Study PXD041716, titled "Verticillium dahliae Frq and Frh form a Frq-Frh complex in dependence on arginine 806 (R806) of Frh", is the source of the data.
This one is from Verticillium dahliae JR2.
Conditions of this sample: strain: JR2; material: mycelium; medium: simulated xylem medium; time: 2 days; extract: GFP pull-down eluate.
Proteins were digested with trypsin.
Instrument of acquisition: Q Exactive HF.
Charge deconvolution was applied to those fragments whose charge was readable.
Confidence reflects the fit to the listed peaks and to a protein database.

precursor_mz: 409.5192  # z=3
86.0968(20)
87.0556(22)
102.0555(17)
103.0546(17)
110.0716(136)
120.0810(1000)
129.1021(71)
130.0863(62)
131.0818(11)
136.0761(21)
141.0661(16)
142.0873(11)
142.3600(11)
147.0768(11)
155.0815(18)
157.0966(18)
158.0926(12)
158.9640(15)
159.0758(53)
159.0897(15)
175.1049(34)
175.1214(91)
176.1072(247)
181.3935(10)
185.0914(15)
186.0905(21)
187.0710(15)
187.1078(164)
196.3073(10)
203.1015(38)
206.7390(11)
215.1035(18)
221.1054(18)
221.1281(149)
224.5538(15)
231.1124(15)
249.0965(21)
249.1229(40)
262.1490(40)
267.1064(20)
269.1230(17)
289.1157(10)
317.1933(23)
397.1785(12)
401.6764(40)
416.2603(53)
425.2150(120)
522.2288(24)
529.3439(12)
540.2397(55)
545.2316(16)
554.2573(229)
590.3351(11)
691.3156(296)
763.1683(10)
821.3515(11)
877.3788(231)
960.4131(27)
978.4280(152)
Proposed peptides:
1. FTTGEHEYSR, probability 0.99
Error: -0.5 ppm
Explained intensity: 73%
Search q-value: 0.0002
Observed mass: 1225.536 Da
Residues the ladder does not order: G4-E5
Matched peaks:
86.0968(20) "unknown"
87.0556(22) "unknown"
102.0555(17) "immonium E"
103.0546(17) "unknown"
110.0716(136) "immonium H"
120.0810(1000) "immonium F"
129.1021(71) "unknown"
130.0863(62) "unknown"
131.0818(11) "int(TG-CO)"
136.0761(21) "immonium Y"
141.0661(16) "int(TG-H2O)"
142.0873(11) "unknown"
142.3600(11) "unknown"
147.0768(11) "unknown"
155.0815(18) "unknown"
157.0966(18) "unknown"
158.0926(12) "y1-NH3"
158.9640(15) "unknown"
159.0758(53) "int(TG)"
159.0897(15) "unknown"
175.1049(34) "unknown"
175.1214(91) "y1"
176.1072(247) "unknown"
181.3935(10) "unknown"
185.0914(15) "int(TT-H2O)"
186.0905(21) "unknown"
187.0710(15) "int(GE)"
187.1078(164) "unknown"
196.3073(10) "unknown"
203.1015(38) "int(TT)"
206.7390(11) "unknown"
215.1035(18) "unknown"
221.1054(18) "unknown"
221.1281(149) "a2"
224.5538(15) "unknown"
231.1124(15) "b2-H2O"
249.0965(21) "int(EH-H2O)"
249.1229(40) "b2"
262.1490(40) "y2"
267.1064(20) "int(EH)"
269.1230(17) "unknown"
289.1157(10) "unknown"
317.1933(23) "unknown"
397.1785(12) "unknown"
401.6764(40) "b7++"
416.2603(53) "unknown"
425.2150(120) "y3"
522.2288(24) "unknown"
529.3439(12) "unknown"
540.2397(55) "y9++"
545.2316(16) "unknown"
554.2573(229) "y4"
590.3351(11) "unknown"
691.3156(296) "y5"
763.1683(10) "unknown"
821.3515(11) "unknown"
877.3788(231) "y7"
960.4131(27) "y8-H2O"
978.4280(152) "y8"